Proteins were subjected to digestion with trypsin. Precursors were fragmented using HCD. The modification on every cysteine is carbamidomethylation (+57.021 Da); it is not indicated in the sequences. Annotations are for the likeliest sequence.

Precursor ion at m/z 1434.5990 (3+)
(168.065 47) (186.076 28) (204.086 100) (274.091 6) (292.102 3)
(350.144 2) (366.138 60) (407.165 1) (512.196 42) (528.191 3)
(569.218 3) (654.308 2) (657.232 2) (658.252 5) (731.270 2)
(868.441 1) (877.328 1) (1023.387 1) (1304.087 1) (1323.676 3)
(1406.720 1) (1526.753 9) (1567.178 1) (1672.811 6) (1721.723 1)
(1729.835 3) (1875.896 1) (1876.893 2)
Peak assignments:
oxonium HexNAc-2H2O 168.065
oxonium HexNAc-H2O 186.076
oxonium HexNAc 204.086
oxonium NeuAc-H2O 274.091
oxonium NeuAc 292.102
oxonium HexHexNAc 366.138
oxonium HexHexNAcFuc 512.196
oxonium Hex2HexNAc 528.191
y5 654.308
oxonium HexHexNAcNeuAc 657.232
y7 868.441
Y0 1323.676
Y1 1526.753
Y1+Fuc 1672.811
Y2 1729.835
Y2+Fuc 1875.896
Y2+Fuc isotope 1876.893
Shortlist:
* IVNETLYENTK plus an N-glycan near 2977 Da; its composition is open, taking the precursor as the M+1 isotope peak, probability 0.90